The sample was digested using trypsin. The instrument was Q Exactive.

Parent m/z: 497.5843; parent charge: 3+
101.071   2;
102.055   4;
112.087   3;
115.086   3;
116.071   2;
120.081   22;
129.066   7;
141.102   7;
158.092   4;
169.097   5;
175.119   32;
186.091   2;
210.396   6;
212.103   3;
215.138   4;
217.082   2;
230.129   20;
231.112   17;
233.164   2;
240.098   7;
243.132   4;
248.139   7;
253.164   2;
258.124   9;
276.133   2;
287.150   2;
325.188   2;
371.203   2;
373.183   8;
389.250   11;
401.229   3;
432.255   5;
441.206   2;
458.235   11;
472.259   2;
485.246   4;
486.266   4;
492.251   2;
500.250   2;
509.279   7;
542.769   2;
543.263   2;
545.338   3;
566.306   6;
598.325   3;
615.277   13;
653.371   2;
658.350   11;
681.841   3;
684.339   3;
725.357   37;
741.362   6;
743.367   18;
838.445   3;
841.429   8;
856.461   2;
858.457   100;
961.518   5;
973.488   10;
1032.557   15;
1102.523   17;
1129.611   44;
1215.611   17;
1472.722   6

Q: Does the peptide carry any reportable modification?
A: Nope.

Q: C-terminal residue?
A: Residue: arginine (R).

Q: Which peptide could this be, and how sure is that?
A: QFLEDPFRPGER
Match confidence: high, 99%
Also possible: nothing close

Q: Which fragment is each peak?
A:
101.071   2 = a1;
102.055   4 = E immonium;
112.087   3 = R-NH3 immonium;
115.086   3 = unassigned;
116.071   2 = unassigned;
120.081   22 = F immonium;
129.066   7 = unassigned;
141.102   7 = unassigned;
158.092   4 = y1-NH3;
169.097   5 = unassigned;
175.119   32 = y1;
186.091   2 = unassigned;
210.396   6 = unassigned;
212.103   3 = unassigned;
215.138   4 = internal LE-CO;
217.082   2 = unassigned;
230.129   20 = unassigned;
231.112   17 = unassigned;
233.164   2 = unassigned;
240.098   7 = unassigned;
243.132   4 = internal LE;
248.139   7 = a2;
253.164   2 = unassigned;
258.124   9 = b2-H2O;
276.133   2 = b2;
287.150   2 = unassigned;
325.188   2 = unassigned;
371.203   2 = b3-H2O;
373.183   8 = unassigned;
389.250   11 = unassigned;
401.229   3 = internal PFR;
432.255   5 = unassigned;
441.206   2 = y4-NH3;
458.235   11 = y4;
472.259   2 = unassigned;
485.246   4 = unassigned;
486.266   4 = unassigned;
492.251   2 = unassigned;
500.250   2 = b4-H2O;
509.279   7 = unassigned;
542.769   2 = y9-H2O²⁺;
543.263   2 = unassigned;
545.338   3 = unassigned;
566.306   6 = unassigned;
598.325   3 = unassigned;
615.277   13 = b5-H2O;
653.371   2 = unassigned;
658.350   11 = unassigned;
681.841   3 = y11²⁺;
684.339   3 = unassigned;
725.357   37 = unassigned;
741.362   6 = unassigned;
743.367   18 = unassigned;
838.445   3 = unassigned;
841.429   8 = y7-NH3;
856.461   2 = unassigned;
858.457   100 = y7;
961.518   5 = unassigned;
973.488   10 = y8;
1032.557   15 = unassigned;
1102.523   17 = y9;
1129.611   44 = unassigned;
1215.611   17 = y10;
1472.722   6 = unassigned

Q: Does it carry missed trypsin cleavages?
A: Zero missed sites.